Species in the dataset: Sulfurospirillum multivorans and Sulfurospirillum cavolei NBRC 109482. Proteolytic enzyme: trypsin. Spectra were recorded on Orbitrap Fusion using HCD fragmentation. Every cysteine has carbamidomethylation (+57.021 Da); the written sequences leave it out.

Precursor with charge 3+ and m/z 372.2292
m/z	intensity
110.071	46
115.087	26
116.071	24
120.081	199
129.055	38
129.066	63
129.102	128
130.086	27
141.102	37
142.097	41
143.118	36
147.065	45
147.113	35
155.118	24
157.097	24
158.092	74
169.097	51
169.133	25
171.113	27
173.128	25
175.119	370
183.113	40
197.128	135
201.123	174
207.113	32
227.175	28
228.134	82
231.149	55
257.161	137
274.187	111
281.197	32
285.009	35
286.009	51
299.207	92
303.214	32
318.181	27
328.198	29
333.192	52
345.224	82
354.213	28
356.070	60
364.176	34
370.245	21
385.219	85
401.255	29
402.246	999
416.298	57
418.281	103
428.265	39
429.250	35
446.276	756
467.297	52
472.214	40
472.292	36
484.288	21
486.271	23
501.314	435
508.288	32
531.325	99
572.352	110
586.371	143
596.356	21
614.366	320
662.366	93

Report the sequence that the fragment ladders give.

Given a precursor m/z of 372.2292 and a charge of 3+, the neutral mass equals 1113.666 Da.

y series from the C-terminal end, starting value H2O + H+ (19.018):
y1 175.119: +156.101 = R
y2 274.187: +99.068 = V
y3 345.224: +71.037 = A
y4 402.246: +57.022 = G
y5 501.314: +99.068 = V
y6 572.352: +71.038 = A
Gap between the last y ion and the whole peptide (MH+): 542.32 = a stretch that the mass alone does not identify

Starting from a proton (1.007), the b series reads from the N-terminus:
b? 299.207: +298.200 = a stretch that the mass alone does not identify
b? 446.276: +147.069 = F
b? 614.366: +168.090 = a mass that would fit A + P

Across the two ladders, b 446.276 to the complement of y 572.352: 97.05 = P

That gives <298.200>FPAVGAVR; these steps do not settle the rest.

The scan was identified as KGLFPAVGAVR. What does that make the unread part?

298.200 Da is KGL, whose residues add up to 298.200.
Its calculated mass is 1113.666 Da, and the precursor gives 1113.666.

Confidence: near certain
Ion assignments: 402.246 -> y4; 446.276 -> b4; 501.314 -> y5; 175.119 -> y1; 614.366 -> b6; 120.081 -> immonium F; 586.371 -> a6; 257.161 -> y2-NH3; 129.102 -> int. VG-CO; 274.187 -> y2; 572.352 -> y6; 418.281 -> a4; 299.207 -> b3; 385.219 -> y4-NH3; 345.224 -> y3; 228.134 -> int. AVG; 158.092 -> y1-NH3; 129.066 -> int. GA; 169.097 -> b2-NH3; 428.265 -> b4-H2O; 141.102 -> b3-H2O++; 143.118 -> int. GL-CO; 429.250 -> b4-NH3; 281.197 -> b3-H2O; 328.198 -> y3-NH3; 318.181 -> int. GLF; 171.113 -> int. GL; 157.097 -> int. VG; 484.288 -> y5-NH3; 596.356 -> b6-H2O